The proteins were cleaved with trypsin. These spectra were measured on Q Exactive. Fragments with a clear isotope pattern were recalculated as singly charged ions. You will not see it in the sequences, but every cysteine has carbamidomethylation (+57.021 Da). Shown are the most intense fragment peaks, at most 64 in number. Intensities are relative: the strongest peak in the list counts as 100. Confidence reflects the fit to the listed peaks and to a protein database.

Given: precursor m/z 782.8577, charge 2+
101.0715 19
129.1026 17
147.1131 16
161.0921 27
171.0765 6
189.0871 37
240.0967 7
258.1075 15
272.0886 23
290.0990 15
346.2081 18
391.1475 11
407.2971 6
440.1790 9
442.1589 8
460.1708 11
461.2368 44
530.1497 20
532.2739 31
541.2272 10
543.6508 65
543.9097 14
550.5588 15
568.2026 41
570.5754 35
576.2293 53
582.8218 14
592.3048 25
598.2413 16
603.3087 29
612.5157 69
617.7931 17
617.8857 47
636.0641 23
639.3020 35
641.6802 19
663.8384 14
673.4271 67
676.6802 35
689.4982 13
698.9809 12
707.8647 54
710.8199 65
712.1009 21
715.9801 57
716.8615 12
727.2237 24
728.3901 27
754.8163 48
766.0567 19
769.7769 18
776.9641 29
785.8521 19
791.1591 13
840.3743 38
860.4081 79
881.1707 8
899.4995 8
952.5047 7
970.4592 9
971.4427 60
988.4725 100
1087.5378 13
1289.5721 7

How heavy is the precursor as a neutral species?
M = (m/z − 1.00728) × 2 = 1563.701 Da.

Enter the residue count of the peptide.
The peptide is 15 residues long.

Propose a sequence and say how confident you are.
1) TSSDSVQEQAADAQK [confident]

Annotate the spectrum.
101.0715: Imm-Q, 129.1026: y1-H2O, 147.1131: y1, 161.0921: a2, 171.0765: b2-H2O, 189.0871: b2, 258.1075: b3-H2O, 272.0886: internal-SSD-H2O, 290.0990: internal-SSD, 346.2081: y3, 391.1475: b4, 460.1708: b5-H2O, 461.2368: y4, 532.2739: y5, 603.3087: y6, 860.4081: y8, 970.4592: y9-H2O, 971.4427: y9-NH3, 988.4725: y9, 1087.5378: y10

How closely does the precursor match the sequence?
Theoretical m/z = 782.8579, thus error = -0.3 ppm.

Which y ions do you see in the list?
y1, y3, y4, y5, y6, y8, y9 and y10.

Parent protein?
Acetyl-CoA carboxylase, putative (Tb08.10K10.720, Q57YR7), residues 1351 to 1365.